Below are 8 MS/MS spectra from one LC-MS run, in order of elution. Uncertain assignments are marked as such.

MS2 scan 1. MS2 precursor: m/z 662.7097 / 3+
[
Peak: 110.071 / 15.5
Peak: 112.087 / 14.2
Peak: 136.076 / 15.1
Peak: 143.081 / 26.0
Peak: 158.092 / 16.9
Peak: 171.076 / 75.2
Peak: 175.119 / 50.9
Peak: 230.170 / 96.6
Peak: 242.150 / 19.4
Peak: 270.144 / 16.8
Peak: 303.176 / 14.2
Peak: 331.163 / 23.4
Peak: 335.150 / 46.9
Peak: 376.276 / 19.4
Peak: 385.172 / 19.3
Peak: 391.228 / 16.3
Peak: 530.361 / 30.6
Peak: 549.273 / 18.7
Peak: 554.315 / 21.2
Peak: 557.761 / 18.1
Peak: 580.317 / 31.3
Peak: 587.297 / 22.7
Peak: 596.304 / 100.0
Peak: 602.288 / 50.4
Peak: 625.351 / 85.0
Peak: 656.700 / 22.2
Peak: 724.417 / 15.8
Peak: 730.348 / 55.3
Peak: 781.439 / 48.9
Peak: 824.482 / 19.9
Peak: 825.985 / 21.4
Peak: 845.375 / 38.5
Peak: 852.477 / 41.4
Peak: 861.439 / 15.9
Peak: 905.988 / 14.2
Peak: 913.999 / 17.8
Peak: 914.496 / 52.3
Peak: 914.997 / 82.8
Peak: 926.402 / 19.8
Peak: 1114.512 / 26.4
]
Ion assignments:
m/z 175.119: y1
m/z 335.150: y2
m/z 926.402: y7
m/z 530.361: b3^2
m/z 825.985: b8^2
m/z 158.092: y1-NH3
m/z 656.700: p-NH3^3
m/z 112.087: R-NH3 immonium
m/z 136.076: Y immonium
m/z 230.170: cleaved tag
Match: [TMT6plex]-K[TMT6plex]K[TMT6plex]DEGLYEC[Carbamidomethyl]R as its M+1 isotope (0.55)

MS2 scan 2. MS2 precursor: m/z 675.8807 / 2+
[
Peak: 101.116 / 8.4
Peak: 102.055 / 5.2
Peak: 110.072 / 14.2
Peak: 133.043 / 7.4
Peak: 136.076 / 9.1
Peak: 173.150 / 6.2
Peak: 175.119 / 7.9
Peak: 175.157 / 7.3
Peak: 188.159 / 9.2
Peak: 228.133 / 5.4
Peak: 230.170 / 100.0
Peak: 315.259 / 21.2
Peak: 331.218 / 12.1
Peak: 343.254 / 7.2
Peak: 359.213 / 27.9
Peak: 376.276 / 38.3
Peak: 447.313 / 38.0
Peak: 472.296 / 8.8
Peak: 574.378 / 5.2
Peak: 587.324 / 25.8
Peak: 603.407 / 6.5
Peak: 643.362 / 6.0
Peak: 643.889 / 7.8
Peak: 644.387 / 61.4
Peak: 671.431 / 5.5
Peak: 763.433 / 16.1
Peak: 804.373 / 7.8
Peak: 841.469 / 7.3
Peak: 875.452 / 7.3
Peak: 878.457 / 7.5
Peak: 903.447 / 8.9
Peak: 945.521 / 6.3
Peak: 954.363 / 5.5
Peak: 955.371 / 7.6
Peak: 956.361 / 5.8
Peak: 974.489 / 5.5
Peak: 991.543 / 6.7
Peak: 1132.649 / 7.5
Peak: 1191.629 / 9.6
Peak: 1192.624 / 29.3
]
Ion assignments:
m/z 376.276: y1
m/z 447.313: y2
m/z 603.407: y4
m/z 763.433: y5
m/z 878.457: y6
m/z 991.543: y7
m/z 359.213: b1
m/z 472.296: b2
m/z 587.324: b3
m/z 804.373: b5
m/z 903.447: b6
m/z 974.489: b7
m/z 331.218: a1
m/z 875.452: a6
m/z 228.133: GVA internal
m/z 102.055: E immonium
m/z 133.043: C(cam) immonium
m/z 230.170: cleaved tag
Match: [TMT6plex]-ELDC[Carbamidomethyl]GVAK[TMT6plex] as its M+1 isotope (0.99)
PTMs: a TMT 6/10/11-plex tag on the N-terminus, carbamidomethylation on C4 and a TMT 6/10/11-plex tag on K8
Cleavages seen: 7 of 7

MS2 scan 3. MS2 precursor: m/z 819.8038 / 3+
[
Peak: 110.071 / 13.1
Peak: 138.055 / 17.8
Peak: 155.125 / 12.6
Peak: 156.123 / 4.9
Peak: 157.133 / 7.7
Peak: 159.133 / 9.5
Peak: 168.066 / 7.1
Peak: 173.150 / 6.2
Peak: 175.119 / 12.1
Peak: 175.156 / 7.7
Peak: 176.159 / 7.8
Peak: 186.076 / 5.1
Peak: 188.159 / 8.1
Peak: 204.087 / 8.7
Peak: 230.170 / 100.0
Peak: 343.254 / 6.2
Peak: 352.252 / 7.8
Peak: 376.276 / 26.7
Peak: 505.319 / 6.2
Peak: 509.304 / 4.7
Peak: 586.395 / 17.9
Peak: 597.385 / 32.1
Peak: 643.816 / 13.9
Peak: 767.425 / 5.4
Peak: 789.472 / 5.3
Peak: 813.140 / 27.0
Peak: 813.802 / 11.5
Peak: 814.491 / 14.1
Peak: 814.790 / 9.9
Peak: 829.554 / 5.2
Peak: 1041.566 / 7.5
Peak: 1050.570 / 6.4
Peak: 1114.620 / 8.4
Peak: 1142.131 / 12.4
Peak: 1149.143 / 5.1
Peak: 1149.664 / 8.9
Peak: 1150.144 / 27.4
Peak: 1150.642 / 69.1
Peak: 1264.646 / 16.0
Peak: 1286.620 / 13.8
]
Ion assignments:
m/z 376.276: y1
m/z 505.319: y2
m/z 586.395: y6^2
m/z 343.254: b1
m/z 829.554: b3
m/z 1286.620: b6
m/z 643.816: b6^2
m/z 1041.566: b11^2
m/z 813.802: p-H2O^3
m/z 230.170: cleaved tag
Match: [TMT6plex]-LK[TMT6plex]EC[Carbamidomethyl]C[Carbamidomethyl]DK[TMT6plex]PVLEK[TMT6plex] plus a sodium ion in place of a proton (+21.982 Da), site not determined (0.40)

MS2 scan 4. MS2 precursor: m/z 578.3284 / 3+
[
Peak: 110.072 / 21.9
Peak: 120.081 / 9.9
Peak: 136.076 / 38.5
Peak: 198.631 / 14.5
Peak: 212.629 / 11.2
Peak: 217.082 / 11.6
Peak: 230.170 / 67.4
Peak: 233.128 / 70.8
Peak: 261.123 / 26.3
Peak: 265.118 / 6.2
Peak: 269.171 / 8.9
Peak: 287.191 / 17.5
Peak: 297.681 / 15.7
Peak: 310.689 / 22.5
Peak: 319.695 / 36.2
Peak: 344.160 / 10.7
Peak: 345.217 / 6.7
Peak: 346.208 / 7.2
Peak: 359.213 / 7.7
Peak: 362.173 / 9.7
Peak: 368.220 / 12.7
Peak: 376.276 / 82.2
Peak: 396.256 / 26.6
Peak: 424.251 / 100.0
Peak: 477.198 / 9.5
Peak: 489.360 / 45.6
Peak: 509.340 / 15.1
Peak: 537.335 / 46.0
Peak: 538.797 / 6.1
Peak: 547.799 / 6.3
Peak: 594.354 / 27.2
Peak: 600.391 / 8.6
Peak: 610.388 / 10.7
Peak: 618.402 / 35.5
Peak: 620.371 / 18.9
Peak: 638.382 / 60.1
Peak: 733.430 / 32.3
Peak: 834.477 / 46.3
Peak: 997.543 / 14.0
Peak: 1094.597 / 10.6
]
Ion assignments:
m/z 376.276: y1
m/z 489.360: y2
m/z 618.402: y3
m/z 733.430: y4
m/z 834.477: y5
m/z 997.543: y6
m/z 1094.597: y7
m/z 547.799: y7^2
m/z 287.191: b1
m/z 424.251: b2
m/z 212.629: b2^2
m/z 537.335: b3
m/z 269.171: b3^2
m/z 638.382: b4
m/z 319.695: b4^2
m/z 368.220: b5^2
m/z 600.391: y3-H2O
m/z 538.797: y7-H2O^2
m/z 620.371: b4-H2O
m/z 310.689: b4-H2O^2
m/z 359.213: b5-H2O^2
m/z 396.256: a2
m/z 509.340: a3
m/z 610.388: a4
m/z 217.082: TD internal
m/z 233.128: PY-CO internal
m/z 261.123: PY internal
m/z 265.118: YT internal
m/z 344.160: TPY-H2O internal
m/z 362.173: TPY internal
m/z 477.198: PYTD internal
m/z 110.072: H immonium
m/z 136.076: Y immonium
m/z 230.170: cleaved tag
Match: [TMT6plex]-GHLTPYTDELK[TMT6plex] as its M+1 isotope (0.99)
PTMs: a TMT 6/10/11-plex tag on the N-terminus and a TMT 6/10/11-plex tag on K11
Cleavages seen: 10 of 10

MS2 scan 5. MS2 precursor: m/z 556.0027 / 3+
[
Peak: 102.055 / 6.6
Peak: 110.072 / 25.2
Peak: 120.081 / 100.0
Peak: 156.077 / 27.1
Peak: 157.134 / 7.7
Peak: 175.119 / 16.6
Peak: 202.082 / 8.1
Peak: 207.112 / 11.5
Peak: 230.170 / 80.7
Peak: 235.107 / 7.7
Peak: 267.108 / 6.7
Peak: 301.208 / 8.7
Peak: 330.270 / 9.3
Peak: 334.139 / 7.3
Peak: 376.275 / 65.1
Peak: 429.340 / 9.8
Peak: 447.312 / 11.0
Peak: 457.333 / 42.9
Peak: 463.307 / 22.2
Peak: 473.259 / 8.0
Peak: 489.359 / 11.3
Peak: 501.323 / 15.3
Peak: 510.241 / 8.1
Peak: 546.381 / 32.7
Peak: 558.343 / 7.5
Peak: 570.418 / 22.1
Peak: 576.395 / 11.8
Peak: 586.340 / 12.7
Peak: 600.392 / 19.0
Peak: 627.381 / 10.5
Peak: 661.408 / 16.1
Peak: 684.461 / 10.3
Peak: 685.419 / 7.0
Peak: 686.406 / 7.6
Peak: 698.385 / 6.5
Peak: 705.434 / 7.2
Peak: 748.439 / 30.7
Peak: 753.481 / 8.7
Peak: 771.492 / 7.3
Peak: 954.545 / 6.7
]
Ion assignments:
m/z 376.275: y1
m/z 489.359: y2
m/z 546.381: y3
m/z 661.408: y4
m/z 748.439: y5
m/z 457.333: b2
m/z 570.418: b3
m/z 684.461: b4
m/z 771.492: b5
m/z 753.481: b5-H2O
m/z 330.270: a1
m/z 429.340: a2
m/z 202.082: NS internal
m/z 207.112: SF-CO internal
m/z 235.107: SF internal
m/z 120.081: F immonium
m/z 230.170: cleaved tag
Match: K[TMT6plex]VLNSFSDGLK[TMT6plex] (0.95)
PTMs: a TMT 6/10/11-plex tag on K1 and a TMT 6/10/11-plex tag on K11
Precursor error: -0.3 ppm
Cleavages seen: 9 of 10

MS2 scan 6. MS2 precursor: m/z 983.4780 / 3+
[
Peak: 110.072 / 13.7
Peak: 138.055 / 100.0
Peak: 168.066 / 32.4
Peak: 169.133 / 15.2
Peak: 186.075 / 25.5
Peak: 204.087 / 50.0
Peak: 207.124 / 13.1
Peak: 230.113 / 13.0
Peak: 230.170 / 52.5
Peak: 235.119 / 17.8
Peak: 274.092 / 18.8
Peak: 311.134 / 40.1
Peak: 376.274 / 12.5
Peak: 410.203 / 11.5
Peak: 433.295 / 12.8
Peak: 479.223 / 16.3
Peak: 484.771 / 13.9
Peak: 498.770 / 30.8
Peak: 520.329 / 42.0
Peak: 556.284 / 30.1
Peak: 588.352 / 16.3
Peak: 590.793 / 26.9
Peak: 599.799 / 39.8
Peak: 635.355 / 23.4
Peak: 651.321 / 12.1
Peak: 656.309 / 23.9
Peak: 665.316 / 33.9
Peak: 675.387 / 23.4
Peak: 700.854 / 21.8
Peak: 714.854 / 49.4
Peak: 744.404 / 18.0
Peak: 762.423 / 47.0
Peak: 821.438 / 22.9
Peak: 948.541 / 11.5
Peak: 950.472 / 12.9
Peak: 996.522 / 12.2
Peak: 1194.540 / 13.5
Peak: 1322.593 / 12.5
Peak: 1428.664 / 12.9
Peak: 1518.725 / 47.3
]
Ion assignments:
m/z 376.274: y1
m/z 433.295: y2
m/z 520.329: y3
m/z 635.355: y4
m/z 821.438: y5
m/z 950.472: y6
m/z 1194.540: y8
m/z 1322.593: y9
m/z 1518.725: y11
m/z 588.352: b4
m/z 675.387: b5
m/z 762.423: b6
m/z 996.522: b8
m/z 498.770: b8^2
m/z 556.284: b9^2
m/z 599.799: b10^2
m/z 665.316: b11^2
m/z 714.854: b12^2
m/z 744.404: b6-H2O
m/z 590.793: b10-H2O^2
m/z 656.309: b11-H2O^2
m/z 207.124: PH-CO internal
m/z 235.119: PH internal
m/z 110.072: H immonium
m/z 230.170: cleaved tag
Match: [TMT6plex]-GTTVSSPHN[Deamidated]SMVPVQDEEWDSGK[TMT6plex] as its M+2 isotope (0.90)
PTMs: a TMT 6/10/11-plex tag on the N-terminus, deamidation on N9 and a TMT 6/10/11-plex tag on K23
Cleavages seen: 16 of 22

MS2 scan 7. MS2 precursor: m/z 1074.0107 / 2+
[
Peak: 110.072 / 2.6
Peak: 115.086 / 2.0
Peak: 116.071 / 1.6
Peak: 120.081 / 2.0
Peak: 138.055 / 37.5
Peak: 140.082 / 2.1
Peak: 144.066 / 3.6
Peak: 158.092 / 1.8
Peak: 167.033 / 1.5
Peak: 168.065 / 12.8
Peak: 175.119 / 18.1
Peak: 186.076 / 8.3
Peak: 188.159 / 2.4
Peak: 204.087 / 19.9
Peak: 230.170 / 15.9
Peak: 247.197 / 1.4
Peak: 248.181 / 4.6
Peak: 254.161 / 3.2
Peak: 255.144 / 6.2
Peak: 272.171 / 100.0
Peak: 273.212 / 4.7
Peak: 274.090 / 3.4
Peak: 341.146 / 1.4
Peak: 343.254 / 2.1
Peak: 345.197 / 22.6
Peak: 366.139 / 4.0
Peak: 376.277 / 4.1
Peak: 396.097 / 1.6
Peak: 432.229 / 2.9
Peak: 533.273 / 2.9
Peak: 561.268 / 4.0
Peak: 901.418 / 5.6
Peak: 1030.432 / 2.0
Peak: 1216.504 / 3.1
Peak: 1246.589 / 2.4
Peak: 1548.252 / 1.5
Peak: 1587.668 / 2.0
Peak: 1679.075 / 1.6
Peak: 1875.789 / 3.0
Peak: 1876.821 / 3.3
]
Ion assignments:
m/z 175.119: y1
m/z 272.171: y2
m/z 1246.589: y11
m/z 345.197: b1
m/z 432.229: b2
m/z 561.268: b3
m/z 901.418: b6
m/z 1216.504: b9
m/z 158.092: y1-NH3
m/z 254.161: y2-H2O
m/z 255.144: y2-NH3
m/z 533.273: a3
m/z 341.146: PQD internal
m/z 120.081: F immonium
m/z 230.170: cleaved tag
Match: [TMT6plex]-N[Deamidated]SEPQDEGELFQGVDPR (0.85)
PTMs: a TMT 6/10/11-plex tag on the N-terminus and deamidation on N1
Precursor error: +2.4 ppm
Cleavages seen: 7 of 16

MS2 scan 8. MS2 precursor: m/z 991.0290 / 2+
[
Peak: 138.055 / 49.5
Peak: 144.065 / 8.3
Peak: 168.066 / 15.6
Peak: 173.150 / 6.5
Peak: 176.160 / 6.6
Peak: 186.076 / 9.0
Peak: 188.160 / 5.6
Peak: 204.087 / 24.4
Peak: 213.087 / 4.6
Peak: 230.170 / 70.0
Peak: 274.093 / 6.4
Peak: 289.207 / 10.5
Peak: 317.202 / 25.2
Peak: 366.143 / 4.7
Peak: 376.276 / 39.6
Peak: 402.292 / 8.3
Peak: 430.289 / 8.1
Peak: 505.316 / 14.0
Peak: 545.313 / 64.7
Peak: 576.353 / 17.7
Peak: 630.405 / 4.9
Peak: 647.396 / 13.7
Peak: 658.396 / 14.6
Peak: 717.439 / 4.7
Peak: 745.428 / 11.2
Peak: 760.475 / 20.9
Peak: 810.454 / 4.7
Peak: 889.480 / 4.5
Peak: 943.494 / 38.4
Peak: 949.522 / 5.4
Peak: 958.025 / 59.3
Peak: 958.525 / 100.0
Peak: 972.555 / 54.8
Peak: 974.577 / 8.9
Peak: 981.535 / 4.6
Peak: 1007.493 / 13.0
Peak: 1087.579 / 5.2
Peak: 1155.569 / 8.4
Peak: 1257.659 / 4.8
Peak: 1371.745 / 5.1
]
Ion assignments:
m/z 376.276: y1
m/z 505.316: y2
m/z 576.353: y3
m/z 647.396: y4
m/z 760.475: y5
m/z 972.555: y7
m/z 1087.579: y8
m/z 317.202: b1
m/z 430.289: b2
m/z 545.313: b3
m/z 658.396: b4
m/z 745.428: b5
m/z 1007.493: b7
m/z 1257.659: y10-CH4SO
m/z 943.494: b7-CH4SO
m/z 1155.569: b9-CH4SO
m/z 289.207: a1
m/z 402.292: a2
m/z 630.405: a4
m/z 717.439: a5
m/z 958.025: p-CH4SO^2
m/z 213.087: DP internal
m/z 230.170: cleaved tag
m/z 958.525: p-CH4SO^2 isotope
Match: [TMT6plex]-SLDLSM[Oxidation]DPDLAAEK[TMT6plex] as its M+2 isotope (0.99)
PTMs: a TMT 6/10/11-plex tag on the N-terminus, oxidation on M6 and a TMT 6/10/11-plex tag on K14
Cleavages seen: 12 of 13

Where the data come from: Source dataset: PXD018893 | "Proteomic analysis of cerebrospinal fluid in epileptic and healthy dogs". Biological source: Canis lupus familiaris. Cerebrospinal fluid proteomes of healthy dogs, dogs with idiopathic epilepsy with or without antiepileptic medication, and dogs with seizures due to structural brain abnormalities were compared. Individual samples were TMT-labelled and multiplexed with a pooled internal standard. Conditions of this sample: material: cerebrospinal fluid. The enzyme used for digestion was trypsin. The experiment used Q Exactive Plus as its mass spectrometer.